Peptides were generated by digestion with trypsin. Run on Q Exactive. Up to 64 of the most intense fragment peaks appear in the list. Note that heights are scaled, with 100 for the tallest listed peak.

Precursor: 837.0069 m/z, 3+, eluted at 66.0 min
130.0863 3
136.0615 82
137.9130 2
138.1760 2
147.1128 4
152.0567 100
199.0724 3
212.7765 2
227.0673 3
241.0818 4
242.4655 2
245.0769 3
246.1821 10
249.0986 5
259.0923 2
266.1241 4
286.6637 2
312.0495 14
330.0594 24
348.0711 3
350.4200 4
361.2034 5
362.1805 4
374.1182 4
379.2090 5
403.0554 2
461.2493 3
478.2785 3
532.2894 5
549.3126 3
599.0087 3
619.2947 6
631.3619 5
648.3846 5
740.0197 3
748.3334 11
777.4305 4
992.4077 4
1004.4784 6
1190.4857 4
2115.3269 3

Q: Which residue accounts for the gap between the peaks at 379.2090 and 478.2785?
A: The distance between the peaks is 99.0695, which fits the residue mass of valine (V), 99.0684.

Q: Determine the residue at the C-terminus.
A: Residue: lysine (K).

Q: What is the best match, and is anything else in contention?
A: QHLVAVEEDAES[+79.9663]EDEEEEDVK 99%

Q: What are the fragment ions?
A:
- 147.1128: y1
- 246.1821: y2
- 361.2034: y3
- 619.2947: y5
- 748.3334: y6
- 992.4077: y8
- 266.1241: b2
- 379.2090: b3
- 478.2785: b4
- 549.3126: b5
- 648.3846: b6
- 777.4305: b7
- 130.0863: y1-NH3
- 1190.4857: y10-H3PO4
- 249.0986: b2-NH3
- 362.1805: b3-NH3
- 461.2493: b4-NH3
- 532.2894: b5-NH3
- 631.3619: b6-NH3
- 1004.4784: b9-NH3
- 374.1182: EED internal

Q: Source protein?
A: Nucleophosmin (NPM1, P06748), residues 114 to 134.

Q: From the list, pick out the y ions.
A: y1, y2, y3, y5, y6 and y8.

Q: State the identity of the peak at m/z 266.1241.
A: The m/z 266.1241 peak is b2, meaning the first 2 residues (QH), charge 1+.

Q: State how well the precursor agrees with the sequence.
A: A theoretical m/z of 837.0094 puts the error at -3.0 ppm.